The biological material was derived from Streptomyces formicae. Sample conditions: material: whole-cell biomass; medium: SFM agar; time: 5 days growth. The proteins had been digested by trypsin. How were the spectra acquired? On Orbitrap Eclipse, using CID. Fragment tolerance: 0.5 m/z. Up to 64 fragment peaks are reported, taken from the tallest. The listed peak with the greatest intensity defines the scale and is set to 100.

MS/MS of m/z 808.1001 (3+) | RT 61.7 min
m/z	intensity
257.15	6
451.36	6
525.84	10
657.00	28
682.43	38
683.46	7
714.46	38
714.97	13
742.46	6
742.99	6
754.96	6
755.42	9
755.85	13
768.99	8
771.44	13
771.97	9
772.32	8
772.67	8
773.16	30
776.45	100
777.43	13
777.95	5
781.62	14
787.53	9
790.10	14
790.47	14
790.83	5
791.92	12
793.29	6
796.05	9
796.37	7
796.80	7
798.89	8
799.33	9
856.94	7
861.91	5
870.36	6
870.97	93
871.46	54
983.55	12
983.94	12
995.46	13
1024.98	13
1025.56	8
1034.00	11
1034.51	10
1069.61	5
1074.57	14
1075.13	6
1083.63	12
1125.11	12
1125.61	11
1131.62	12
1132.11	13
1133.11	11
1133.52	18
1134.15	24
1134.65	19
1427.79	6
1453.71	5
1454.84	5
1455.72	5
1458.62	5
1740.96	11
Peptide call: [TMTpro]-K[TMTpro]IAEFDDGGAQPGATVTH
Match probability: 0.99
Modifications: a TMTpro tag on the N-terminus and a TMTpro tag on K1
Formula: C94[13C]14H170N24[15N]4O34
Calculated mass: 2421.2785 Da
Precursor mass error: -0.0 ppm
Cleavages seen: 9 of 17
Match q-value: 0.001
Termini: one end was not made by the enzyme
Order taken from the database: K1-E4, F5-D6, A10-Q11, P12-A14
Peak assignments: y2 at 257.15, y7 at 682.43, y11 at 995.46, b4++ at 525.84, b6++ at 657.00, b7 at 1427.79, b7++ at 714.46, b9++ at 771.44, b11 at 1740.96, b11++ at 870.97, b14++ at 983.94, b15++ at 1034.00, b16++ at 1083.63, b17++ at 1134.15, y8-NH3 at 793.29, y15-H2O++ at 742.46, y16-H2O++ at 777.95, b11-H2O++ at 861.91, b15-H2O++ at 1024.98, b16-H2O++ at 1074.57, b17-H2O++ at 1125.11, y7 M+1 at 683.46